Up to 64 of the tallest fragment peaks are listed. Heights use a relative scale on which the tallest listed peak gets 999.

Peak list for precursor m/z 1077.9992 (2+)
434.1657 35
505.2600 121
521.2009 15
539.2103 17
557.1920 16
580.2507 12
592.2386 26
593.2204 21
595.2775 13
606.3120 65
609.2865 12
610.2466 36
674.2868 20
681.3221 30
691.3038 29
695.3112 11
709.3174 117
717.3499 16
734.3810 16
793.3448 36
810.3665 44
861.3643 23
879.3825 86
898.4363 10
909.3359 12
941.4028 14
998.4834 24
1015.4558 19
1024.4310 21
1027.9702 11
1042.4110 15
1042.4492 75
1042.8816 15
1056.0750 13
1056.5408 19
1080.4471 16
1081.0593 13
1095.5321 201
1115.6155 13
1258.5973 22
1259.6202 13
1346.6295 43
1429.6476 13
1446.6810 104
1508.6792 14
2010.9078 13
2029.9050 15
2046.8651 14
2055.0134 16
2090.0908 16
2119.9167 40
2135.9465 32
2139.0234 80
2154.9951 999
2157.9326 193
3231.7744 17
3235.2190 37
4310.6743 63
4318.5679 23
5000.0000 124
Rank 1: NSSYSAVTSYPTYQTPSSSK, confident, 99%
Modifications: none
Monoisotopic mass: 2153.9753 Da
Precursor mass error: +4.0 ppm
Intensity explained: 67%
Cleavages seen: 9 of 19
Annotation:
b(4)-H2O: 434.1657
y(5): 505.2600
b(5)-H2O: 521.2009
b(5): 539.2103
b(6)-H2O: 592.2386
b(6)-NH3: 593.2204
y(6): 606.3120
b(6): 610.2466
a(7): 681.3221
b(7)-H2O: 691.3038
b(7): 709.3174
y(7)-NH3: 717.3499
b(8)-NH3: 793.3448
b(8): 810.3665
b(9)-H2O: 879.3825
y(9): 998.4834
b(10)-H2O: 1042.4492
y(10): 1095.5321
y(11): 1258.5973
y(13)-NH3: 1429.6476
y(13): 1446.6810
p: 2154.9951

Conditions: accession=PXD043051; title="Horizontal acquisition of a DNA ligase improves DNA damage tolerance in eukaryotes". Sample source (organism): Adineta vaga. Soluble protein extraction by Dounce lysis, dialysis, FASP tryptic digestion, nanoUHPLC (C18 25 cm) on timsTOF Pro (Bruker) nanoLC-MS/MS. Sample conditions: material: whole animal soluble protein extract. The proteins had been digested by trypsin. Measurements were performed with timsTOF Pro as the instrument.